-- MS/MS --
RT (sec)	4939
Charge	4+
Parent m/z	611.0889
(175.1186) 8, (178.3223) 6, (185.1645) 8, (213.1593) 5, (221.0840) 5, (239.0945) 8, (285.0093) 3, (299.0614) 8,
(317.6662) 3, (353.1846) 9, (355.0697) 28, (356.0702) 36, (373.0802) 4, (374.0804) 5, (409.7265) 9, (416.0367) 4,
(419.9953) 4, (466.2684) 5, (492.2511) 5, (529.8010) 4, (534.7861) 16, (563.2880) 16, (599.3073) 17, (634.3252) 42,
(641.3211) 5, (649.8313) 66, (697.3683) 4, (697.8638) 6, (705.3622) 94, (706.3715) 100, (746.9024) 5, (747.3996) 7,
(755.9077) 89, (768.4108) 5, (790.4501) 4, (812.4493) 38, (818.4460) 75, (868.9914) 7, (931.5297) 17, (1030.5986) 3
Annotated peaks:
175.1186,y1+
185.1645,IV-CO internal
213.1593,IV internal
492.2511,b2+
534.7861,y10++
563.2880,b3+
599.3073,y11++
634.3252,b4+
641.3211,y12-NH3++
649.8313,y12++
697.3683,y13-H2O++
697.8638,y13-NH3++
705.3622,b5+
706.3715,y13++
746.9024,y14-H2O++
747.3996,y14-NH3++
755.9077,y14++
768.4108,y7+
790.4501,a6+
812.4493,y15++
818.4460,b6+
868.9914,y16++
931.5297,b7+
1030.5986,b8+
Rank 1: (+229.16)-C(+45.99)LAAALIVLTESGRSAHQVAR
How sure: confident
Modifications: a TMT 6/10/11-plex tag on the N-terminus and methylthio (MMTS) blocking on C1
Chemical formula: C101[13C]4H182N31[15N]O30S2
Precursor error: +0.8 ppm
Explained intensity: 82%
Cleavages seen: 12 of 20
Protein's organism: Mus musculus
Measured neutral mass: 2440.326 Da

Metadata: Species sampled: Mus musculus. Sample details: strain: C57BL/6J; material: quadriceps muscle; extract: TiO2 phosphopeptide enrichment (acetyl-lysine flow-through); sex: female; mixed groups: young, aged, aged + Corylin, pooled reference. The protease here was trypsin. What were the spectra measured on? Orbitrap Fusion Lumos.